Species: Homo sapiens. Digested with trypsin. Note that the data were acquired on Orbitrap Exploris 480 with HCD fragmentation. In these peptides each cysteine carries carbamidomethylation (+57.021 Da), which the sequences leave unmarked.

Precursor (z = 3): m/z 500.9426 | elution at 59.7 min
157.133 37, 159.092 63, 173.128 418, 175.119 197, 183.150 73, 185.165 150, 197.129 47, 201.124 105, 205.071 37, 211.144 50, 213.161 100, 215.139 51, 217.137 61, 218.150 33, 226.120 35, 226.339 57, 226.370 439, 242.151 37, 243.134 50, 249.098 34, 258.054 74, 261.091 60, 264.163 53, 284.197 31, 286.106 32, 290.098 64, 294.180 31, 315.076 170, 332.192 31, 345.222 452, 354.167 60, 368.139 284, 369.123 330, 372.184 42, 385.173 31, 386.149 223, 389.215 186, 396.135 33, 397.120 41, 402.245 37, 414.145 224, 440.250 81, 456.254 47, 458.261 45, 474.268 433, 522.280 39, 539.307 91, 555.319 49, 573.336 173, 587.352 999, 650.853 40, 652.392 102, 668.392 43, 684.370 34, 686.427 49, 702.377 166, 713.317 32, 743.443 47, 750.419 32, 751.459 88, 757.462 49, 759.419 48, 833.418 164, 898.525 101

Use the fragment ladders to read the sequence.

From precursor m/z 500.9426 and charge 3+, the neutral mass comes to 1499.806 Da.

y-ion ladder, read starting at the C-terminus, from H2O plus a proton (19.018):
y2 218.150: +199.132 = a mass that would fit A + K
y3 332.192: +114.042 = N
y4 389.215: +57.023 = G
y6 573.336: +184.121 = a mass that would fit A + L/I
y7 702.377: +129.041 = E
y8 833.418: +131.041 = M
Between the last y ion and the whole peptide (MH+): 667.40 = a gap of unknown composition

b ladder (N-terminus first), start = proton (1.007):
b2 213.161: +212.154 = a mass that would fit L/I + V
b3 284.197: +71.036 = A
b5 458.261: +174.064 = perhaps S + S
b6 555.319: +97.058 = P
b7 668.392: +113.073 = L/I

So far the sequence reads [212.154 Da]A[174.064 Da]PLME[184.121 Da]GN[199.132 Da], with masses in place of the unread parts. Mass does not tell L from I, so L stands for either.

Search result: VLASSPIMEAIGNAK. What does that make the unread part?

The gap of 212.154 is VL, calculated 212.152.
The gap of 174.064 is SS, calculated 174.064.
The gap of 184.121 is AI, calculated 184.121.
The gap of 199.132 is AK, calculated 199.132.
Calculated mass 1499.802 Da; observed 1499.806 Da.

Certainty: 99%
Ions assigned: 389.215 is y4 | 573.336 is y6 | 702.377 is y7 | 833.418 is y8 | 185.165 is a2 | 201.124 is y2-17 | 213.161 is b2 | 440.250 is b5-18 | 555.319 is b6 | 458.261 is b5 | 668.392 is b7 | 372.184 is y4-17 | 522.280 is y10(2+) | 684.370 is y7-18 | 218.150 is y2 | 332.192 is y3 | 284.197 is b3